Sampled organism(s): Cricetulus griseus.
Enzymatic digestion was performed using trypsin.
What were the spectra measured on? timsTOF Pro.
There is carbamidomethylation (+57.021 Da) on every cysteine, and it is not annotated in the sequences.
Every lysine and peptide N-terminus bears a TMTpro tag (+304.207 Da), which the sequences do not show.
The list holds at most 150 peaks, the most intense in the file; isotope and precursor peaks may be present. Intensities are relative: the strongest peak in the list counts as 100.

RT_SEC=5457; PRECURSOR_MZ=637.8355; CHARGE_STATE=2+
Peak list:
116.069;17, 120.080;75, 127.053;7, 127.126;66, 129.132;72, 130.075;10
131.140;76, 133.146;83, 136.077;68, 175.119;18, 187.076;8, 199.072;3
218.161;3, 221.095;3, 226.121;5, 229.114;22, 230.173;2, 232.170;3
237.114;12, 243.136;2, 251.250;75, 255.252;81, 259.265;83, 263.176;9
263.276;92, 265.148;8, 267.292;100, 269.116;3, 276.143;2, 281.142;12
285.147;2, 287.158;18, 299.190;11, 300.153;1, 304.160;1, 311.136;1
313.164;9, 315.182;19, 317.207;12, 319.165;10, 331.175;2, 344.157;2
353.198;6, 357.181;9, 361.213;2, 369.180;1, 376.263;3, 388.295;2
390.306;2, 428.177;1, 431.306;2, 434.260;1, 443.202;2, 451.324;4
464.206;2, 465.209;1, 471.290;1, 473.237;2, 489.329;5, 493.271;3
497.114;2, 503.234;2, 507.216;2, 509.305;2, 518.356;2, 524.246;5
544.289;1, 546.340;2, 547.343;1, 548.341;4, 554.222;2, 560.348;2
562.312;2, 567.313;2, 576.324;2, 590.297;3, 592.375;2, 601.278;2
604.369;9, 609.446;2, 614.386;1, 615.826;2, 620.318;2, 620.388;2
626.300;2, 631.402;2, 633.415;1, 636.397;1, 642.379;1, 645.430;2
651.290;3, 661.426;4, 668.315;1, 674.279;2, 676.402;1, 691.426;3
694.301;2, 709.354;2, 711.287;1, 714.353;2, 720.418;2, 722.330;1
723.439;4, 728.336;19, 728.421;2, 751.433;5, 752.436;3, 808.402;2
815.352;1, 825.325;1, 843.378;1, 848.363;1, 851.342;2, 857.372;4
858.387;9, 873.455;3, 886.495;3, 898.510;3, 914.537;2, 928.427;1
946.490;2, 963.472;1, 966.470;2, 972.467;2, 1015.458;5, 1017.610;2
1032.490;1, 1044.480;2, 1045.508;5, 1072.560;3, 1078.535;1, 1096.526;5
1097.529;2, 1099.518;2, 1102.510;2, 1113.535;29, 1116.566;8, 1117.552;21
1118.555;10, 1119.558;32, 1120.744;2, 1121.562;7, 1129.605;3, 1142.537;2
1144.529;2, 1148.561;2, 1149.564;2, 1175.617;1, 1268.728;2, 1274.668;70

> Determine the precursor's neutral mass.
1273.656 Da, found by subtracting 1.00728 from the m/z and multiplying the difference by 2.

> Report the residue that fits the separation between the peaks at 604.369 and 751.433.
For a gap of 147.064, the match is phenylalanine (F), with residue mass 147.068.

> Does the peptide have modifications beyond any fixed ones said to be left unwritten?
The answer is no.

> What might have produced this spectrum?
LEGFYGER [confident]

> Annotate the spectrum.
133.146 tag reporter; 131.140 tag reporter; 120.080 immonium F; 129.132 tag reporter; 1274.668 prec; 136.077 immonium Y; 127.126 tag reporter; 728.336 y6; 175.119 y1; 604.369 b3; 751.433 b4; 524.246 y4; 723.439 a4; 857.372 y7; 752.436 b4 M+1; 390.306 a1; 344.157 y3-17; 507.216 y4-17; 304.160 y2